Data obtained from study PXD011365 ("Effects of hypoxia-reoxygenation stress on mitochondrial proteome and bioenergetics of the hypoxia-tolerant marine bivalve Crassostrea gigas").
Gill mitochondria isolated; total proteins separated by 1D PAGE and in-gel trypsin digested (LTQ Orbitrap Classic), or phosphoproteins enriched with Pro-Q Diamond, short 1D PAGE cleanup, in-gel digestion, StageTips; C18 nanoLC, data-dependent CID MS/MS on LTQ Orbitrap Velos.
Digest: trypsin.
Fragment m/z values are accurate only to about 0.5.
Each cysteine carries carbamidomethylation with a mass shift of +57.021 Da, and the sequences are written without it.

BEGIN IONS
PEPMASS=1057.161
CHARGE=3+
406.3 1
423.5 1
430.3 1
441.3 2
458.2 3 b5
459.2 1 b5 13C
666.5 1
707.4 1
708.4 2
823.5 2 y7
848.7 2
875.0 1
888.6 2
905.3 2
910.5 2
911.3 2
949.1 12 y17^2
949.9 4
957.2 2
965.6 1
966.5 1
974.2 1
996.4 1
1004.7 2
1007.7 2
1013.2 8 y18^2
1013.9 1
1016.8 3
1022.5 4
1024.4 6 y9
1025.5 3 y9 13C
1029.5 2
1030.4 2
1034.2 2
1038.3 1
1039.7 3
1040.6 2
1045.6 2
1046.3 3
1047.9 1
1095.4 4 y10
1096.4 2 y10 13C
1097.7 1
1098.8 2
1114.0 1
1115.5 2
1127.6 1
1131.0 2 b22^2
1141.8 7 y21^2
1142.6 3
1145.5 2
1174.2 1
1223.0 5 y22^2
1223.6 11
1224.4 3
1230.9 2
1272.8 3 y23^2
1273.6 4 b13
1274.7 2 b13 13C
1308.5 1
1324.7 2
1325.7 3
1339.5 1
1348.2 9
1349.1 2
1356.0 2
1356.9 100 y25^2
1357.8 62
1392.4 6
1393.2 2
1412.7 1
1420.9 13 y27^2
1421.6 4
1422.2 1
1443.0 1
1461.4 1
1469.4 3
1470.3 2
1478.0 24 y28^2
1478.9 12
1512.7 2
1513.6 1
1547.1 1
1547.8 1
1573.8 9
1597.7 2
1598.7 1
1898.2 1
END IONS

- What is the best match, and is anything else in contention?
  SQNGAPAVYSAVKPSDSWTQANSPTGYEEK (confident, 99%)

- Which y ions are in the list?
  y7, y9, y10, y17, y18, y21, y22, y23, y25, y27 and y28.